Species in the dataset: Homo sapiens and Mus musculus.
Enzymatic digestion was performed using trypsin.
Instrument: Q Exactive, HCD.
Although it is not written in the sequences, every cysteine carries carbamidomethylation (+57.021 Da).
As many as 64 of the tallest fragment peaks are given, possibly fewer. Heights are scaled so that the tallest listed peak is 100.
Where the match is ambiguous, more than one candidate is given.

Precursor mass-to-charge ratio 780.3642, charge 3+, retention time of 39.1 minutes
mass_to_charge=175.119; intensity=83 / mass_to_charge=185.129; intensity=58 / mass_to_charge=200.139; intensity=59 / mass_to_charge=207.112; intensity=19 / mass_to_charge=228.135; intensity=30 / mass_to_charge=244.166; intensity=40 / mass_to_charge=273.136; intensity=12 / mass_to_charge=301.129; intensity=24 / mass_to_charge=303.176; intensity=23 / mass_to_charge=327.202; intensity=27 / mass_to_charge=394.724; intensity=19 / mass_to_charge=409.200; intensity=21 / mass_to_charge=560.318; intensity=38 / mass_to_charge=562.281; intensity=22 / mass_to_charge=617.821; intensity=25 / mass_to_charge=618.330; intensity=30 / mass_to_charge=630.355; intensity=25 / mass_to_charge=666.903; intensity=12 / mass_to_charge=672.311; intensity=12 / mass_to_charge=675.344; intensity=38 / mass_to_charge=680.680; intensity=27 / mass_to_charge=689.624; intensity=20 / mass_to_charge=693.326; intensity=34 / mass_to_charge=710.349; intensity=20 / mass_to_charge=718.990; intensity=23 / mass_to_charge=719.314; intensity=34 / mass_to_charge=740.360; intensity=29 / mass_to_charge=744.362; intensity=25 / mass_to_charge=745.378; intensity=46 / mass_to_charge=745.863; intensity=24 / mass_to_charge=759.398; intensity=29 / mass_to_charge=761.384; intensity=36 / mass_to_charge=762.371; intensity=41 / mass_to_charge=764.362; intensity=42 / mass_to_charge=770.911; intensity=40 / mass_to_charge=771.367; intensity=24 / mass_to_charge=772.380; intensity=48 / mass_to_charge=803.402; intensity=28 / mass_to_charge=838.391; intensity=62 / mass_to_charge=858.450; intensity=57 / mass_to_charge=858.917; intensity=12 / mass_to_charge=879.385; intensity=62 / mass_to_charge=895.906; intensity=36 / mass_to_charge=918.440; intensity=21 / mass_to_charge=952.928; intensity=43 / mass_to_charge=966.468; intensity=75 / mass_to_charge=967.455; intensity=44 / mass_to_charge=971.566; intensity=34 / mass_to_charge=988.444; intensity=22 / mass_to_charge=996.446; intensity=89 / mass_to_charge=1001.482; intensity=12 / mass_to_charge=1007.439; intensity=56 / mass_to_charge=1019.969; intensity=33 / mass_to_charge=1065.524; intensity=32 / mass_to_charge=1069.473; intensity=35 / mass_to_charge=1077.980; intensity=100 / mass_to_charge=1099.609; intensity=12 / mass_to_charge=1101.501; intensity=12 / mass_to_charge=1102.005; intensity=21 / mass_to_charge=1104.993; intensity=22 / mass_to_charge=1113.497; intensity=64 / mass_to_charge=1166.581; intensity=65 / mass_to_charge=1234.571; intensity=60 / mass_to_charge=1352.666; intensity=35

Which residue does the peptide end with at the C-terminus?
It is arginine (R).

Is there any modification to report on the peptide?
No.

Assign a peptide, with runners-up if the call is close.
LAYSNDGEHWTVYQDEKQR
Posterior probability: 99%
Other contenders: n/a

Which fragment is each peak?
{"y1": 175.119, "b2": 185.129, "y2": 303.176, "y4": 560.318, "y5": 675.344, "y17^3": 718.990, "y6": 803.402, "y13^2": 838.391, "y14^2": 895.906, "y15^2": 952.928, "y7": 966.468, "y16^2": 996.446, "y8": 1065.524, "y17-NH3^2": 1069.473, "y17^2": 1077.980, "y18-NH3^2": 1104.993, "y18^2": 1113.497, "y9": 1166.581, "y10": 1352.666}